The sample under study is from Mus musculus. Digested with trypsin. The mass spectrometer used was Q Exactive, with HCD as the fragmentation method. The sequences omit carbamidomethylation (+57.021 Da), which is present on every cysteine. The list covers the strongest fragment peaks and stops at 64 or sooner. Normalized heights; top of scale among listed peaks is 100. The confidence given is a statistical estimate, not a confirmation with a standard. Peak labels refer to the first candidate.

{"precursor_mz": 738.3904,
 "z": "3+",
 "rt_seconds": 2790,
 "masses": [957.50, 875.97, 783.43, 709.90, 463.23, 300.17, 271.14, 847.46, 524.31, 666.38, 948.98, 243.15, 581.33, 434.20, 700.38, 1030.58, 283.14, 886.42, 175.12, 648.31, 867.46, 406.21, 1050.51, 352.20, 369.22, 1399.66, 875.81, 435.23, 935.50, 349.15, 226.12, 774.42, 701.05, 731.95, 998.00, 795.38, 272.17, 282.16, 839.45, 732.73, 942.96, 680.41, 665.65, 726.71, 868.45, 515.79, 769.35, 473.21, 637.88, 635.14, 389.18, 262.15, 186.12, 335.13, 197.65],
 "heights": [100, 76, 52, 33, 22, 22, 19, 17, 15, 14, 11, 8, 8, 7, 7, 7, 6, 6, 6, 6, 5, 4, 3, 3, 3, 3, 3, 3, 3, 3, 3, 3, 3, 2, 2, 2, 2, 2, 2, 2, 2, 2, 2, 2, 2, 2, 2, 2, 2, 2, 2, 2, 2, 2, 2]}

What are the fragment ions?
y1 +R at 175.12, y2 +P at 272.17, y3 +P at 369.22, y6 +PIT at 680.41, y10 2+ at 524.31, y11 2+ +N at 581.33, y13 2+ +GL at 666.38, y14 2+ +S at 709.90, y15 2+ +F at 783.43, y16 2+ +Q at 847.46, y17 2+ +G at 875.97, y18 2+ +Y at 957.50, b2 +GK(+114.04) at 300.17, b3 +Y at 463.23, b5 +GQ at 648.31, b6 +F at 795.38, y3-NH3 at 352.20, y10-NH3 at 1030.58, y10-NH3 2+ at 515.79, y15-H2O 2+ at 774.42, y17-NH3 2+ at 867.46, y18-NH3 2+ at 948.98, b2-H2O at 282.16, b2-NH3 at 283.14, a3 at 435.23, internal YGQ at 349.15, internal K(+114.04)Y at 406.21

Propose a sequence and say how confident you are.
GK(+114.04)YGQFSGLNPGGRPITPPR 99%

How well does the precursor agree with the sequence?
The error is -0.3 ppm, given a calculated m/z of 738.3907.

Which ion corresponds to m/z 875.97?
The ion at m/z 875.97 is y17 2+, corresponding to the last 17 residues (GQFSGLNPGGRPITPPR), charge 2+.

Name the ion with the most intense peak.
m/z 957.50 is assigned as y18 2+, that is, the last 18 residues (YGQFSGLNPGGRPITPPR), charge 2+.

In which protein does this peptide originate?
Serine/threonine-protein phosphatase PP1-alpha catalytic subunit (Ppp1ca, P62137), residues 304 to 323.